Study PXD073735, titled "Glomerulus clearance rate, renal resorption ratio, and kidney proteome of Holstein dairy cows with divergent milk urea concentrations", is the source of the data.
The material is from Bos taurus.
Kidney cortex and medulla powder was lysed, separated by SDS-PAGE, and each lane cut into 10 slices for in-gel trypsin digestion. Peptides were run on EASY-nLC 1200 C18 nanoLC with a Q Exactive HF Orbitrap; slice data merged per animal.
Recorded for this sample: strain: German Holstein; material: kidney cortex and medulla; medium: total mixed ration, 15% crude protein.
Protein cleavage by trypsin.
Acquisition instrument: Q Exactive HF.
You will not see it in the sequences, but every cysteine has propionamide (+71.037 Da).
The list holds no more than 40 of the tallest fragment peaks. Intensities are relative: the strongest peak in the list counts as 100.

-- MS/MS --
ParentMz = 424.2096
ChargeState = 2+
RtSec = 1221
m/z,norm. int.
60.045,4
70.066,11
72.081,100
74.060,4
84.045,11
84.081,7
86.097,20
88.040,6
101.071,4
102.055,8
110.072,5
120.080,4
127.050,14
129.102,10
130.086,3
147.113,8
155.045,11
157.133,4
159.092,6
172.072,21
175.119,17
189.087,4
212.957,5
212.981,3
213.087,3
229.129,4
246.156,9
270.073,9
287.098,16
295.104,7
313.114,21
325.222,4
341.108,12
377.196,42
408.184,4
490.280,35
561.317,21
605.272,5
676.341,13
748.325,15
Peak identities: 175.119 = y(1) +R, 246.156 = y(2) +A, 377.196 = y(3) +M, 490.280 = y(4) +I, 561.317 = y(5) +A, 676.341 = y(6) +D, 172.072 = b(2) +GN, 287.098 = b(3) +D, 229.129 = y(2)-NH3, 155.045 = b(2)-NH3, 270.073 = b(3)-NH3, 341.108 = b(4)-NH3, 86.097 = immonium L/I, 88.040 = immonium D
Suggested sequence: GNDAIMAR
Est. probability: 99%
Mods: none | Molecular formula: C33H58N12O12S | Monoisotopic mass: 846.4018 Da | Precursor error: +3.4 ppm | Explained intensity: 46% | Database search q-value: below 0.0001 | From protein: Cytoplasmic aconitate hydratase (ACO1, Q0VCU1) | Neutral mass: 846.405 Da | Residues the ladder does not order: G1-N2